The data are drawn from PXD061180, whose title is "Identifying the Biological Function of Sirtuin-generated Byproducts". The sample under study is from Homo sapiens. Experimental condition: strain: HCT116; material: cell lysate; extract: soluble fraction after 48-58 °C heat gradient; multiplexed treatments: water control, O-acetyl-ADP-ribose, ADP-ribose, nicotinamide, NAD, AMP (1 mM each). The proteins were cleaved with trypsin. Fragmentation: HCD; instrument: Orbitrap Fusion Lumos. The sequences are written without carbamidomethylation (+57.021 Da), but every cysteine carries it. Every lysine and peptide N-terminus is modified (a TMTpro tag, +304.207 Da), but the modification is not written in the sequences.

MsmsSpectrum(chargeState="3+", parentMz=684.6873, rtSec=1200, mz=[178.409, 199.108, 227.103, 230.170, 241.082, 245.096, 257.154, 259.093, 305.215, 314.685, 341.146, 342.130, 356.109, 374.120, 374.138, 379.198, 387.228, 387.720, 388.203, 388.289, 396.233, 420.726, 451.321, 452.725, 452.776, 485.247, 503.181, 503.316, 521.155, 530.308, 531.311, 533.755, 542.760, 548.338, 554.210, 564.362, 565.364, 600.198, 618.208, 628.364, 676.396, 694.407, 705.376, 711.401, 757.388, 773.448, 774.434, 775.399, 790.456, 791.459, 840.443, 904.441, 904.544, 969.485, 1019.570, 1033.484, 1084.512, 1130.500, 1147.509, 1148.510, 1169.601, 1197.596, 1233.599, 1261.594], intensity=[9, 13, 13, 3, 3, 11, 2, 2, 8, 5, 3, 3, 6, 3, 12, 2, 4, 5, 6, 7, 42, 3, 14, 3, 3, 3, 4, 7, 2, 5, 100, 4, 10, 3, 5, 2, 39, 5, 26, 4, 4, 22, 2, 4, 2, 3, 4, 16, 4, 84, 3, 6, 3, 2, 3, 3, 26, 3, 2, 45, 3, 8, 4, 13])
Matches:
* PEPM(+15.99)EEDLPENK (near certain)
Mods: oxidation on M4
Precursor error: +1.1 ppm
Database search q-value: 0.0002
Observed mass: 2051.040 Da
What each peak is: 199.108 = EP-CO internal; 227.103 = EP internal; 241.082 = EE-H2O internal; 245.096 = PM(+15.99) internal; 259.093 = EE internal; 305.215 = cleaved tag; 341.146 = PEN internal; 356.109 = EED-H2O internal; 374.120 = EED internal; 374.138 = EPM(+15.99) internal; 387.228 = y4-H2O++; 387.720 = y4-NH3++; 396.233 = y4++; 451.321 = y1+; 452.776 = y5++; 503.181 = EPM(+15.99)E internal; 503.316 = a2+; 521.155 = M(+15.99)EED internal; 531.311 = b2+; 548.338 = y2-NH3+; 565.364 = y2+; 618.208 = PM(+15.99)EED internal; 628.364 = b3+; 676.396 = y3-H2O+; 694.407 = y3+; 711.401 = b4-CH4SO+; 757.388 = b4-H2O+; 773.448 = y4-H2O+; 774.434 = y4-NH3+; 775.399 = b4+; 791.459 = y4+; 840.443 = b5-CH4SO+; 904.441 = b5+; 904.544 = y5+; 969.485 = b6-CH4SO+; 1019.570 = y6+; 1033.484 = b6+; 1084.512 = b7-CH4SO+; 1130.500 = b7-H2O+; 1148.510 = b7+; 1197.596 = b8-CH4SO+; 1233.599 = a8+; 1261.594 = b8+